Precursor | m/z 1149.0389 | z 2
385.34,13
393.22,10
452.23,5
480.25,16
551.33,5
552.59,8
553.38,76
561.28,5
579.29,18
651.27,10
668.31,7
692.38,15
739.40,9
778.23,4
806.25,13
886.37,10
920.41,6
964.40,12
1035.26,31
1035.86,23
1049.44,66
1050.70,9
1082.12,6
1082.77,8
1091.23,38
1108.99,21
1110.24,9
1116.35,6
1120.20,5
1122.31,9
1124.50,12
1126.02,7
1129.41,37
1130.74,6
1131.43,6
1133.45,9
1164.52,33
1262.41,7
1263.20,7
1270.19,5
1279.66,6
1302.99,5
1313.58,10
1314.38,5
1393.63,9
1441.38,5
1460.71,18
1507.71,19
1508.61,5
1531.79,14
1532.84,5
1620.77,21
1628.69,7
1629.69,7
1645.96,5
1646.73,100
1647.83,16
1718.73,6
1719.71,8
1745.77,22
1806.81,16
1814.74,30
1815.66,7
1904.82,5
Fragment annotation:
y3 385.34
y5 651.27
y10 1262.41
y14 1718.73
y16 1904.82
b1 393.22
b2 480.25
b3 579.29
b4 692.38
b5 806.25
b6 920.41
b9 1313.58
b10 1460.71
b11 1531.79
b12 1646.73
b13 1745.77
y5-H3PO4 553.38
y6-H3PO4 668.31
y7-H3PO4 739.40
y8-H3PO4 886.37
y9-H3PO4 1049.44
y10-H3PO4 1164.52
y11-H3PO4 1279.66
y12-H3PO4 1393.63
y13-H3PO4 1507.71
y14-H3PO4 1620.77
y15-H3PO4 1719.71
y16-H3PO4 1806.81
b3-H2O 561.28
b8-NH3 1133.45
b12-H2O 1628.69
b12-NH3 1629.69
b14-H3PO4 1814.74
a2 452.23
a3 551.33
y13-H3PO4 isotope 1508.61
b11 isotope 1532.84
b12 isotope 1647.83
b14-H3PO4 isotope 1815.66
Candidates, best first:
  [TMT6plex]-YSVLNNDDYFADVS[Phospho]PLR 0.99
Modified residues: a TMT 6/10/11-plex tag on the N-terminus and phosphorylation on S14; Elemental formula: C97[13C]4H151N23[15N]O35P; Error: +0.7 ppm; Bonds covered: 13 of 16; From protein: Lysine-rich nucleolar protein 1 (KNOP1, Q1ED39); Position in protein: 29-45; Protein's organism: Homo sapiens; Order taken from the database: D8-Y9, P15-R17

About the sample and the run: The specimen is from Homo sapiens. Conditions of this sample: strain: HEK293T; material: cells; extract: phosphopeptide enrichment (Fe-NTA); fraction: 5. Digestion was done with trypsin. Note that the data were acquired on Orbitrap Fusion Lumos with CID fragmentation. Expect fragment mass errors of up to 0.5 m/z.